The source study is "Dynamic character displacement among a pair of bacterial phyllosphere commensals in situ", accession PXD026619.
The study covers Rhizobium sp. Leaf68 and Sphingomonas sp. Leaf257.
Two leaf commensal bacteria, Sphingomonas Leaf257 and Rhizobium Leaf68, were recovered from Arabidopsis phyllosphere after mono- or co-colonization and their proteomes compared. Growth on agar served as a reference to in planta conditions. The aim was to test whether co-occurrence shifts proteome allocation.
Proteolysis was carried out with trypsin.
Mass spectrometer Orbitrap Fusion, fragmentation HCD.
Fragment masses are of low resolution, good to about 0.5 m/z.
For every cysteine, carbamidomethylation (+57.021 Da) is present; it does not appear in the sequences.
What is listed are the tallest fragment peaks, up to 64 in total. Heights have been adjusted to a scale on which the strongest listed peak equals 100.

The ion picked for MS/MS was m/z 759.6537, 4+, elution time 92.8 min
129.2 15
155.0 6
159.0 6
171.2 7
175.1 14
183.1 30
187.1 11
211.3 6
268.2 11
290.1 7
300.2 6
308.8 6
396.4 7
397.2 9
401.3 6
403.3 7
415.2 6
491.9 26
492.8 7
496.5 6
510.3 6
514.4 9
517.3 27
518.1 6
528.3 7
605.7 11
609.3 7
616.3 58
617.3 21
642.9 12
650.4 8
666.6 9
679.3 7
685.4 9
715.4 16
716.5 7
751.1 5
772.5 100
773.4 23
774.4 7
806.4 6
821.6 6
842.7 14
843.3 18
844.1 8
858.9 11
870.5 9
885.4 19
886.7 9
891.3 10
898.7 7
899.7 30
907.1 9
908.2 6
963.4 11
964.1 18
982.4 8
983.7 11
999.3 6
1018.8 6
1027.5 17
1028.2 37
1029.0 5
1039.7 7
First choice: VSVDLIGDKANRDWDIQAGPIGVVNLDR
ID confidence: confident, 99%
Modified residues: none
Molecular formula: C132H215N39O43
Monoisotopic mass: 3034.5836 Da
Precursor error: +0.7 ppm
Cleavages seen: 16 of 27
Order taken from the database: V1-S2, V3-D4, I6-D15
Matched peaks: 175.1 is y1, 290.1 is y2, 403.3 is y3, 517.3 is y4, 616.3 is y5, 308.8 is y5++, 715.4 is y6, 772.5 is y7, 885.4 is y8, 491.9 is y9++, 1039.7 is y10, 187.1 is b2, 401.3 is b4, 514.4 is b5, 843.3 is b15++, 899.7 is b16++, 963.4 is b17++, 642.9 is b17+++, 1027.5 is b19++, 685.4 is b19+++, 268.2 is b3-H2O, 609.3 is b6-H2O, 518.1 is y4 isotope, 617.3 is y5 isotope, 716.5 is y6 isotope, 773.4 is y7 isotope